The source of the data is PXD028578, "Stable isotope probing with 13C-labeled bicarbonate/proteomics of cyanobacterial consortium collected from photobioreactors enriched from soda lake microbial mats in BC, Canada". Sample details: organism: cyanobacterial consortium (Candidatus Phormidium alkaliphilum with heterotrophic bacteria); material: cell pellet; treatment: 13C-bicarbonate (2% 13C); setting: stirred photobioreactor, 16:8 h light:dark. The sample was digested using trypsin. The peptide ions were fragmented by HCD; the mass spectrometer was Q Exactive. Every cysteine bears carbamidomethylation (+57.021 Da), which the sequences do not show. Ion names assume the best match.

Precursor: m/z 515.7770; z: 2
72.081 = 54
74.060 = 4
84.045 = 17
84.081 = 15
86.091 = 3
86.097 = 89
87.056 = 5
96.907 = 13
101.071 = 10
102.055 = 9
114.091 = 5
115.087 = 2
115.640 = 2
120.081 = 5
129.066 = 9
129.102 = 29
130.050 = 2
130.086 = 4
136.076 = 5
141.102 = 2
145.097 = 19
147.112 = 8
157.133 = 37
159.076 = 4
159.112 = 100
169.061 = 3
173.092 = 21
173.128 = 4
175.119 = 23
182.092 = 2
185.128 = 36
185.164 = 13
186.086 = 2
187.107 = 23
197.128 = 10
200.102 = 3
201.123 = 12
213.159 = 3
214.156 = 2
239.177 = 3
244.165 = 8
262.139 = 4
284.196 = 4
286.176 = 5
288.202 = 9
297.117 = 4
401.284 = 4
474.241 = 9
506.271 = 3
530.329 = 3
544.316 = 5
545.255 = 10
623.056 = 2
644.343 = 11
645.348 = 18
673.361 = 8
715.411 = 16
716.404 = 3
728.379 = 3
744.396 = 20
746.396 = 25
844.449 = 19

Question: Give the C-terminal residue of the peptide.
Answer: Arginine (R).

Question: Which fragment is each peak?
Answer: a2 at 159.112, immonium L/I at 86.097, immonium V at 72.081, y1 at 175.119, b2 at 187.107, y7 at 844.449, immonium E-H2O at 84.045, y6 at 715.411, immonium Q at 101.071, y2 at 288.202, immonium E at 102.055, y3 at 401.284, y4 at 530.329, int. GQ at 186.086

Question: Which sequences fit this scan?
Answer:
1. SVEGQELIR [very likely, 90%]

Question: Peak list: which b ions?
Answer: b2.